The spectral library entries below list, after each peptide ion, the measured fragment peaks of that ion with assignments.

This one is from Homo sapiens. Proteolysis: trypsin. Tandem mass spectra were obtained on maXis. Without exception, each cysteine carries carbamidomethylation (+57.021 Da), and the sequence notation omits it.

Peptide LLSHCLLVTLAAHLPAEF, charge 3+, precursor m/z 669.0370
BEGIN PEAKS
380.125|5%
380.726|8%
384.243|5%
385.133|5%
393.232|15%
411.228|8%
448.761|7%
454.777|8%
462.286|7%
464.232|6%
488.243|5%
506.308|7%
548.284|6%
566.842|7% (b10-H2O++)
598.361|5%
611.329|12%
618.356|10%
621.852|5%
632.372|5%
646.888|7%
663.090|5%
688.418|5%
690.351|6%
696.398|5%
724.384|30% (b6)
751.078|6%
766.383|6% (y7-H2O)
771.939|13% (b14++)
772.966|26%
775.462|5%
784.398|9% (y7)
808.444|6%
837.464|21% (b7)
855.421|6% (y8)
855.986|11% (b16++)
878.513|6%
889.955|7% (y16++)
890.399|6%
903.883|5%
905.478|5%
909.447|6%
913.481|7%
920.509|28% (b17++)
921.202|5%
936.541|22% (b8)
981.405|5%
993.540|7%
1003.602|6%
1019.570|33% (b9-H2O)
1037.573|17% (b9)
1039.586|7%
1049.407|6%
1070.582|9%
1121.632|9%
1292.734|7% (b12)
1339.568|21%
1429.810|52% (b13)
1543.921|25%
1711.956|25%
1840.010|100% (b17)
2005.943|16%
2071.044|16%
2512.382|18%
2825.951|5%
END PEAKS
Certainty: 99%

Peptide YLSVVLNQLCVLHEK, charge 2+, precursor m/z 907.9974
BEGIN PEAKS
286.177|2% (internal SVV)
346.190|1%
364.191|4% (b3)
385.154|1%
413.215|3% (y3)
416.213|2%
417.196|1%
435.261|2% (a4)
445.247|8% (b4-H2O)
449.243|3%
463.251|2% (b4)
494.331|1%
517.316|2%
525.297|1%
526.301|4% (y4)
534.331|4% (a5)
544.314|5% (b5-H2O)
547.288|1%
558.336|3%
561.795|1% (y9-H2O++)
562.323|12% (b5)
570.799|2% (y9++)
572.804|1%
599.851|1%
623.355|1%
625.375|2% (y5)
627.837|1%
630.373|1%
632.360|1%
639.270|2%
657.385|2%
668.412|1%
674.282|1%
675.367|2%
726.905|2%
728.394|1%
761.406|4% (b13-H2O++)
770.424|3% (b13++)
785.403|6% (y6)
788.411|1%
800.435|2%
828.945|1%
835.965|1%
845.479|1%
898.484|6% (y7)
899.476|3% (p-NH3++)
901.960|1%
918.520|2%
1026.552|5% (y8)
1050.584|1%
1140.586|16% (y9)
1253.668|26% (y10)
1336.710|2%
1352.742|13% (y11)
1392.711|1%
1434.782|1% (y12-NH3)
1451.835|2%
1538.873|3%
1540.881|2%
1812.958|5%
1814.990|100% (p)
1819.839|1%
1820.842|3%
2017.019|3%
END PEAKS
Certainty: 99%